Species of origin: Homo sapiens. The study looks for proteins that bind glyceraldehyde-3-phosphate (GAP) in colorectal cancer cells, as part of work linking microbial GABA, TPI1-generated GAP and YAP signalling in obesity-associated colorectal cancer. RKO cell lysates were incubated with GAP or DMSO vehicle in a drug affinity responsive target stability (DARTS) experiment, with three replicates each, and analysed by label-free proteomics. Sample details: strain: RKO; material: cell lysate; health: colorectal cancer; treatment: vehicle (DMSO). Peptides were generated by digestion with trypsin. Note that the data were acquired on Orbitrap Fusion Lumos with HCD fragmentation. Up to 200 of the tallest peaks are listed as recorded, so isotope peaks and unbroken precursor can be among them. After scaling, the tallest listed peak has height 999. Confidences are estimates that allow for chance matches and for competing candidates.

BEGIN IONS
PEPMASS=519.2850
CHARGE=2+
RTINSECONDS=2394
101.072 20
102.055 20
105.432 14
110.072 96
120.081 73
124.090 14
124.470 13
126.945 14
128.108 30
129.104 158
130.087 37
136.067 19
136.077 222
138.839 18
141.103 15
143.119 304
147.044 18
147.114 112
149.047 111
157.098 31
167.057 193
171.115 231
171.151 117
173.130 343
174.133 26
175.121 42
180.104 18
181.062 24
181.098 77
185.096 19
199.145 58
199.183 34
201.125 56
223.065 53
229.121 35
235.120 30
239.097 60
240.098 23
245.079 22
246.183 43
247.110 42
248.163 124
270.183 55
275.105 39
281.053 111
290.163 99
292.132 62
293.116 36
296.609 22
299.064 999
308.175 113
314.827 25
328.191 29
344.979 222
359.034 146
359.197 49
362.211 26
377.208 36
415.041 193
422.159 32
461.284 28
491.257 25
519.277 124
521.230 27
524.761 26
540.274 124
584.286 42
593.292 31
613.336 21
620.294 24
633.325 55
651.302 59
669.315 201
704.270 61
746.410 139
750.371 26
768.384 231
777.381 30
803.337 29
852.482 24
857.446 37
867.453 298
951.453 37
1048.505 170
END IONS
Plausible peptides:
#1 AVVVEYETK	99%
Mods: none
Molecular formula: C47H76N10O16
Calculated monoisotopic mass: 1036.5441 Da
Precursor error: +10.9 ppm
Matched intensity: 33%
Protein: NADPH--cytochrome P450 reductase (POR, P16435)
Protein's organism: Homo sapiens
Order not fixed by the main ion series: A1-V2
Fragment matches: 143.119 a2+, 867.453 y7+, 171.115 b2+, 768.384 y6+, 136.077 imm Y, 669.315 y5+, 129.104 y1-H2O+, 248.163 y2+, 540.274 y4+, 147.114 y1+, 651.302 y5-H2O+, 270.183 b3+, 359.197 y3-H2O+, 130.087 y1-NH3+, 377.208 y3+, 422.159 int EYE, 328.191 int VVE, 521.230 int VEYE, 750.371 y6-H2O+, 491.257 int VVEY, 102.055 imm E